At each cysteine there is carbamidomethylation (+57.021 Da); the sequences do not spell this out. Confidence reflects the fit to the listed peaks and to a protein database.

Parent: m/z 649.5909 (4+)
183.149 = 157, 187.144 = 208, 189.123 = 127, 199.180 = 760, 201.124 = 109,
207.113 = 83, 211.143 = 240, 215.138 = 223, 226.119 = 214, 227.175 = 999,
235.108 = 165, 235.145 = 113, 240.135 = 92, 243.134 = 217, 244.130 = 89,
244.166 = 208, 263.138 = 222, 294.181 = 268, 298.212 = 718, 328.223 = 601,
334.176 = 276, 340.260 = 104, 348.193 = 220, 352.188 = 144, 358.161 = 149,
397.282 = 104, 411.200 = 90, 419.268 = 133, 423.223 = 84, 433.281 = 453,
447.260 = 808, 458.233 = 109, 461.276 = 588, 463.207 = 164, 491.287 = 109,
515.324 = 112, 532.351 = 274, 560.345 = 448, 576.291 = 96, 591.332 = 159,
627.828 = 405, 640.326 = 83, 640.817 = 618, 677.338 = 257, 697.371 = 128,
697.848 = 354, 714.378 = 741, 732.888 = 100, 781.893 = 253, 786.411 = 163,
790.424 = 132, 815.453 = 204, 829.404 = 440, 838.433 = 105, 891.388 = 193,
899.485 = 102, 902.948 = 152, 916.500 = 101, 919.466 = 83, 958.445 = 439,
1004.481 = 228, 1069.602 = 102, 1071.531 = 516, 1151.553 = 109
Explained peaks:
226.119 → b2-H2O
815.453 → y7
591.332 → y10 2+
697.371 → y12 2+
916.500 → y8
732.888 → y13 2+
244.130 → b2
640.326 → y11-NH3 2+
Top candidate: DKVDIFYLHAPDHKTPIEESLK
Conf.: 90%
Calculated mass: 2594.3381 Da
Intensity explained: 7%
Backbone bonds with an ion: 6 of 21
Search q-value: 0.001
Taxon: Nematostella vectensis
Precursor neutral mass: 2594.334 Da
Order not fixed by the main ion series: D1-K2, V3-H9, P11-D12, H13-K14, P16-K22

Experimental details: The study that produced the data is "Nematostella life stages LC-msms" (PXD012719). The sample was sourced from Nematostella vectensis. The digestion used trypsin. Tandem mass spectra were obtained on Q Exactive by means of HCD fragmentation.